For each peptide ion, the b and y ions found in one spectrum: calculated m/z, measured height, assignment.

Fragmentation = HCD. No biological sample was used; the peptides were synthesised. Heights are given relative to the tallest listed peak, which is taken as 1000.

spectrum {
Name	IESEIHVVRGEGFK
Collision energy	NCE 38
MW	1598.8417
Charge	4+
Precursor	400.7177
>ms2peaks
* 147.11  754 = y1
* 243.13  153 = b2
* 294.18  135 = y2
* 343.53  264 = y9+++
* 347.19  41 = y6++
* 351.20  211 = y3
* 396.72  150 = y7++
* 446.26  380 = y8++
* 453.25  33 = y12+++
* 480.25  73 = y4
* 514.79  1000 = y9++
* 537.27  161 = y5
* 571.33  142 = y10++
* 635.85  31 = y11++
* 679.36  106 = y12++
* 693.37  162 = y6
* 792.44  751 = y7
* 891.50  851 = y8
* 1028.56  179 = y9
}

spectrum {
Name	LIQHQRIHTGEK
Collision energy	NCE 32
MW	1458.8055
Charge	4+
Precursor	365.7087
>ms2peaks
* 147.11  633 = y1
* 333.18  295 = y3
* 369.20  405 = y9+++
* 420.74  231 = y7++
* 434.22  438 = y4
* 449.58  181 = y11+++
* 484.77  373 = y8++
* 553.30  1000 = y9++
* 571.28  213 = y5
* 617.33  240 = y10++
* 968.53  191 = y8
}

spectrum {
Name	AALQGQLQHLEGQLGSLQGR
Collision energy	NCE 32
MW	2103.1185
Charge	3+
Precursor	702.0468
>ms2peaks
* 143.08  245 = b2
* 175.12  57 = y1
* 232.14  111 = y2
* 256.17  214 = b3
* 360.20  111 = y3
* 365.71  23 = y7++
* 384.22  63 = b4
* 441.25  35 = b5
* 473.28  80 = y4
* 560.32  156 = y5
* 569.30  28 = b6
* 595.32  33 = b11++
* 617.34  843 = y6
* 623.83  15 = b12++
* 647.85  278 = y12++
* 682.39  28 = b7
* 687.86  21 = b13++
* 711.88  61 = y13++
* 730.42  327 = y7
* 744.40  19 = b14++
* 768.42  197 = y14++
* 810.45  16 = b8
* 832.45  59 = y15++
* 858.48  79 = y8
* 860.96  1000 = y16++
* 915.50  423 = y9
* 924.99  205 = y17++
* 947.51  25 = b9
* 981.53  177 = y18++
* 1017.05  15 = y19++
* 1044.54  337 = y10
* 1060.59  22 = b10
* 1157.63  215 = y11
* 1189.63  27 = b11
* 1246.65  19 = b12
* 1294.69  156 = y12
* 1374.71  19 = b13
* 1422.74  33 = y13
* 1535.83  15 = y14
}

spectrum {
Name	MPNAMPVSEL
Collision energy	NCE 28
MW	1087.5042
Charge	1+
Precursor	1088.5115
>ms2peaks
* 343.14  53 = b3
* 348.18  121 = y3
* 414.18  715 = b4
* 544.30  1000 = y5
* 545.22  623 = b5
* 642.27  58 = b6
* 675.34  150 = y6
* 741.34  161 = b7
* 957.42  228 = b9
}

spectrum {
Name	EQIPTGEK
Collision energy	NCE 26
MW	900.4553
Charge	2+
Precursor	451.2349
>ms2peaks
* 147.11  12 = y1
* 258.11  123 = b2
* 266.14  90 = y5++
* 276.16  5 = y2
* 322.68  17 = y6++
* 333.18  47 = y3
* 371.19  13 = b3
* 386.71  1 = y7++
* 434.22  60 = y4
* 531.28  1000 = y5
* 644.36  186 = y6
* 772.42  5 = y7
}

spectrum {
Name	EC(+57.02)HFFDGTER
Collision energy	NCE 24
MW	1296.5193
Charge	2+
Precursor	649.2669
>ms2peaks
* 175.12  70 = y1
* 290.08  91 = b2
* 427.14  378 = b3
* 462.23  366 = y4
* 504.73  1000 = y8++
* 574.21  171 = b4
* 577.26  151 = y5
* 584.75  323 = y9++
* 721.28  61 = b5
* 724.33  442 = y6
* 836.30  102 = b6
* 871.39  631 = y7
* 1008.45  293 = y8
}

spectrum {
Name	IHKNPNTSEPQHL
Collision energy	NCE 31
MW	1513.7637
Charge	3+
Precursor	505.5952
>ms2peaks
* 132.10  24 = y1
* 247.15  5 = b4++
* 247.64  188 = y4++
* 251.15  666 = b2
* 269.16  779 = y2
* 295.67  15 = b5++
* 352.70  146 = b6++
* 355.68  11 = y6++
* 379.25  38 = b3
* 397.22  35 = y3
* 403.22  86 = b7++
* 406.20  23 = y7++
* 446.74  53 = b8++
* 493.29  153 = b4
* 494.27  1000 = y4
* 511.26  196 = b9++
* 511.75  243 = y9++
* 559.78  97 = b10++
* 590.34  17 = b5
* 623.31  115 = y5
* 623.81  321 = b11++
* 632.82  423 = y11++
* 692.34  107 = b12++
* 701.35  302 = y12++
* 704.38  46 = b6
* 710.35  334 = y6
* 805.43  11 = b7
* 811.39  204 = y7
* 925.44  30 = y8
* 1021.51  60 = b9
* 1022.49  116 = y9
* 1118.56  10 = b10
* 1136.53  42 = y10
}

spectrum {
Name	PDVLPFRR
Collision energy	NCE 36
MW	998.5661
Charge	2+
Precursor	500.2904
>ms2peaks
* 175.12  668 = y1
* 213.09  1000 = b2
* 288.17  373 = y4++
* 312.16  630 = b3
* 344.72  143 = y5++
* 394.25  640 = y6++
* 425.24  41 = b4
* 451.76  71 = y7++
* 478.29  23 = y3
* 575.34  557 = y4
* 688.43  97 = y5
* 787.49  56 = y6
* 825.46  45 = b7
* 902.52  67 = y7
}

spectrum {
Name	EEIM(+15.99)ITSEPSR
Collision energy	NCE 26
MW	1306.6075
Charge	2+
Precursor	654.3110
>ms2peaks
* 175.12  20 = y1
* 259.09  257 = b2
* 262.15  11 = y2
* 359.20  408 = y3
* 372.18  96 = b3
* 395.21  4 = y7++
* 468.73  171 = y8++
* 488.25  132 = y4
* 519.21  162 = b4
* 525.27  399 = y9++
* 575.28  396 = y5
* 589.79  7 = y10++
* 632.30  65 = b5
* 676.33  1000 = y6
* 733.34  26 = b6
* 789.41  584 = y7
* 820.38  5 = b7
* 936.45  356 = y8
* 949.42  10 = b8
* 1046.47  4 = b9
* 1049.53  92 = y9
}

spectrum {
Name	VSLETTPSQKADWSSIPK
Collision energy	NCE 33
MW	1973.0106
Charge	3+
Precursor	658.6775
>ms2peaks
* 147.11  94 = y1
* 187.11  213 = b2
* 244.17  1000 = y2
* 300.19  19 = b3
* 357.25  22 = y3
* 429.23  25 = b4
* 444.28  23 = y4
* 516.28  14 = y9++
* 531.31  31 = y5
* 571.81  14 = b11++
* 580.31  10 = y10++
* 623.82  38 = y11++
* 629.32  23 = b12++
* 672.35  427 = y12++
* 717.39  75 = y6
* 722.88  103 = y13++
* 773.40  161 = y14++
* 832.42  44 = y7
* 837.92  176 = y15++
* 894.46  94 = y16++
* 903.46  88 = y8
* 937.98  101 = y17++
* 943.47  14 = b9
* 1031.55  46 = y9
* 1159.61  22 = y10
* 1246.64  22 = y11
* 1343.70  96 = y12
* 1545.79  15 = y14
}